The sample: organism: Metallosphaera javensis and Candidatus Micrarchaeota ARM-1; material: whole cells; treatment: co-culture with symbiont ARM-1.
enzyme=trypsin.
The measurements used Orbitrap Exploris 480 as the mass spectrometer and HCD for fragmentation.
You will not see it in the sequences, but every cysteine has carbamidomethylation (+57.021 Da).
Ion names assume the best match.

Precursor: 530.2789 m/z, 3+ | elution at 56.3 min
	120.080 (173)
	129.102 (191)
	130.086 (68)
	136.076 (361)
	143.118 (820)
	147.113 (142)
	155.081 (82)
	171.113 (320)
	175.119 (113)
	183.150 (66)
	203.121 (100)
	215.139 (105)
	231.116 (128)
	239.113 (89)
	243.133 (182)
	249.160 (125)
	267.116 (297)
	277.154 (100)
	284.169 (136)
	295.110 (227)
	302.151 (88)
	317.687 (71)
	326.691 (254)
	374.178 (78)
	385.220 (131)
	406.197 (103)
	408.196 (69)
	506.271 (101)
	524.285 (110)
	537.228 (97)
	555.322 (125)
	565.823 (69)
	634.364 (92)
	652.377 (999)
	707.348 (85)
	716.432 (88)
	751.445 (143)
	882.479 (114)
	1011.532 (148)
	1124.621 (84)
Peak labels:
| m/z | ion |
|---|---|
| 129.102 | y1-H2O |
| 130.086 | y1-NH3 |
| 136.076 | imm Y |
| 143.118 | a2 |
| 147.113 | y1 |
| 155.081 | internal-PG |
| 171.113 | b2 |
| 203.121 | internal-VM-CO |
| 215.139 | internal-IT |
| 231.116 | internal-VM |
| 239.113 | internal-TH |
| 243.133 | internal-LE |
| 249.160 | internal-YL-CO |
| 267.116 | internal-MY-CO |
| 277.154 | internal-YL |
| 284.169 | y2 |
| 295.110 | internal-MY |
| 302.151 | b3 |
| 317.687 | y6-H2O 2+ |
| 326.691 | y6 2+ |
| 385.220 | y3 |
| 406.197 | internal-YLE |
| 408.196 | internal-MYL |
| 506.271 | y9 2+ |
| 524.285 | precursor-H2O 3+ |
| 555.322 | y5 |
| 634.364 | y6-H2O |
| 652.377 | y6 |
| 707.348 | b6 |
| 751.445 | y7 |
| 882.479 | y8 |
| 1011.532 | y9 |
| 1124.621 | y10 |
Top candidate: AVMYLEMVPGITHK
Match confidence: confident, 99%
Modifications: none | Elemental formula: C72H117N17O19S2 | Calculated monoisotopic mass: 1587.8153 Da | Precursor mass error: -0.3 ppm | Intensity explained: 90% | Cleavages seen: 11 of 13 | Precursor neutral mass: 1587.815 Da | Residues whose order the peaks leave open: A1-V2, G10-I11